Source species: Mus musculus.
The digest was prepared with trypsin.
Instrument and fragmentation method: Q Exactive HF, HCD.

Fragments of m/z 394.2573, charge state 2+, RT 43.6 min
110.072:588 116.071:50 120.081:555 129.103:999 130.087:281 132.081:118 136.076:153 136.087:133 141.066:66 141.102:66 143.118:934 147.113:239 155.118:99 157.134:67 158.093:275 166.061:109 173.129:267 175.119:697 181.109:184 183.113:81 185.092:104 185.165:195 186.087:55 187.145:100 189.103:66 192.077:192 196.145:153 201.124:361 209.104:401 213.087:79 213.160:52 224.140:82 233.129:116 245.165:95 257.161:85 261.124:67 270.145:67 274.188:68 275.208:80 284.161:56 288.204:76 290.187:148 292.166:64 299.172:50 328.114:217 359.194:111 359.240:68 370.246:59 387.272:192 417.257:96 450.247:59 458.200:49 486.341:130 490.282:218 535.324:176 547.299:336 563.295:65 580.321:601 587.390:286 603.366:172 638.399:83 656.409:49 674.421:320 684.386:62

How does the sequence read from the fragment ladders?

The precursor appears at m/z 394.2573 with charge 2+; its neutral mass is 786.500 Da.

The y-ion series, read from the C-terminus, with a start of 19.018 (water plus a proton):
y1 175.119: +156.101 = R
y2 274.188: +99.069 = V
y3 387.272: +113.084 = L/I
y4 486.341: +99.069 = V
y5 587.390: +101.049 = T
y6 674.421: +87.031 = S
Mass difference, last y ion to MH+: 113.09 = L/I

Sequence matched: LSTVLVR (theoretical mass 786.496 Da). The mass differences alone cannot distinguish L from I.

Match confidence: very high
Ions assigned: y1-NH3 = 158.093 | a2 = 173.129 | y1 = 175.119 | b2-H2O = 183.113 | b2 = 201.124 | y2-NH3 = 257.161 | y2 = 274.188 | b3-H2O = 284.161 | y3-NH3 = 370.246 | y3 = 387.272 | y4 = 486.341 | y5 = 587.390 | y6-H2O = 656.409 | y6 = 674.421